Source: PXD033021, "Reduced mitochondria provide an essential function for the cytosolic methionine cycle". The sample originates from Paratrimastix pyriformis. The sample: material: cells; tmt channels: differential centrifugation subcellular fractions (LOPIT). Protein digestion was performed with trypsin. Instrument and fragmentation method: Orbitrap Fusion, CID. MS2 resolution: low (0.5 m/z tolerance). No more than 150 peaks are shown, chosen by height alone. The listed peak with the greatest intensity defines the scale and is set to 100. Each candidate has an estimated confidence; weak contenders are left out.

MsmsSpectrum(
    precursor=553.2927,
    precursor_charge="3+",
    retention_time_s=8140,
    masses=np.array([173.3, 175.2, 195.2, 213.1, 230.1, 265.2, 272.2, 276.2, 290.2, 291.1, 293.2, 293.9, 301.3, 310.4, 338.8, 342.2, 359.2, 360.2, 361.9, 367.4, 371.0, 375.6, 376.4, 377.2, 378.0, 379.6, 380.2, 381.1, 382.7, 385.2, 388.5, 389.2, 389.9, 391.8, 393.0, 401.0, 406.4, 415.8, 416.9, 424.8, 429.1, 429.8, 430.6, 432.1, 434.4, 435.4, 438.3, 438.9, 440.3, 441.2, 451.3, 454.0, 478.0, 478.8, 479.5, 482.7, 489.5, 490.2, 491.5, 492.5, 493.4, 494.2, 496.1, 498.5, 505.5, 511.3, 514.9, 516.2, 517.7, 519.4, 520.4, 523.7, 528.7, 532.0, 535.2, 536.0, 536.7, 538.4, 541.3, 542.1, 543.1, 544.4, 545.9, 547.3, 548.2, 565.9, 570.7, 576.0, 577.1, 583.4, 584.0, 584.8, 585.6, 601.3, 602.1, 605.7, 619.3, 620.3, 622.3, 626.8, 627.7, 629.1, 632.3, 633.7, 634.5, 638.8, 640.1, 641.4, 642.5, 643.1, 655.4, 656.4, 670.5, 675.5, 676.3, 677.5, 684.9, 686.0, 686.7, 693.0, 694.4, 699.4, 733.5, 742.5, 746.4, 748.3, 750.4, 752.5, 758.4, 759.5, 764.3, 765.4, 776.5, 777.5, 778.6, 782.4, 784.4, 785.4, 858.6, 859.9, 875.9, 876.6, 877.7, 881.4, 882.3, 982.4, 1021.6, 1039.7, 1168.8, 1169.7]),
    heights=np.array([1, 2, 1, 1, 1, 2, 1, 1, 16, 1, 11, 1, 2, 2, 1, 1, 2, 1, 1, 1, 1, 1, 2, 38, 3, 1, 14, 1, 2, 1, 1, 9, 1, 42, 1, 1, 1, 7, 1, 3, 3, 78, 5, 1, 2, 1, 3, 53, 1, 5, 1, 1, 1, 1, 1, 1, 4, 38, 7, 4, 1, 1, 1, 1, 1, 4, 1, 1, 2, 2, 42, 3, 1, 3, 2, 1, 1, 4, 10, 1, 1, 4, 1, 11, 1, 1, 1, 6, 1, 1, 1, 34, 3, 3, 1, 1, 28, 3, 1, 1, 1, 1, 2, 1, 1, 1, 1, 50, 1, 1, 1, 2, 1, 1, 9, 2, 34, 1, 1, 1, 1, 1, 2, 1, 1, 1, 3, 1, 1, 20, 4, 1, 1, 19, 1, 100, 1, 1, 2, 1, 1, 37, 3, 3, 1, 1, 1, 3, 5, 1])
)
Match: [+229.1629]-GFLETVYELSDR - 99%
Mods: a TMT 6/10/11-plex tag on the N-terminus
Formula: C72[13C]4H117N16[15N]O24
Precursor mass error: +0.0 ppm
Bonds covered: 7 of 11
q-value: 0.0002
From protein: Post-GPI attachment to proteins factor 3 (PAPYR_3011, A0ABQ8UNK8)
Observed mass: 1656.856 Da
Stretches of unproven order: G1-F2, L3-T5, D11-R12
Fragment assignments: y2 at 290.2, y5^2+ at 310.4, y3-H2O at 359.2, y3 at 377.2, b5^2+ at 389.2, y6^2+ at 391.8, b6-H2O^2+ at 429.8, b2 at 434.4, b2 iso1 at 435.4, b6^2+ at 438.9, y7^2+ at 441.2, y4 at 490.2, b7-H2O^2+ at 511.3, b7^2+ at 520.4, b8-H2O^2+ at 576.0, b8^2+ at 584.8, y5-H2O at 601.3, y5 at 619.3, y5 iso1 at 620.3, b9^2+ at 641.4, b4 or b10-H2O^2+ at 676.3, b10^2+ at 684.9, b5-H2O at 759.5, y6-H2O at 764.3, y6-H2O iso1 at 765.4, b5 at 777.5, b5 iso1 at 778.6, y6 at 782.4, b6-H2O at 858.6, b6 at 876.6, b6 iso1 at 877.7, y7 at 881.4, y7 iso1 at 882.3, b7 at 1039.7, b8 at 1168.8, b8 iso1 at 1169.7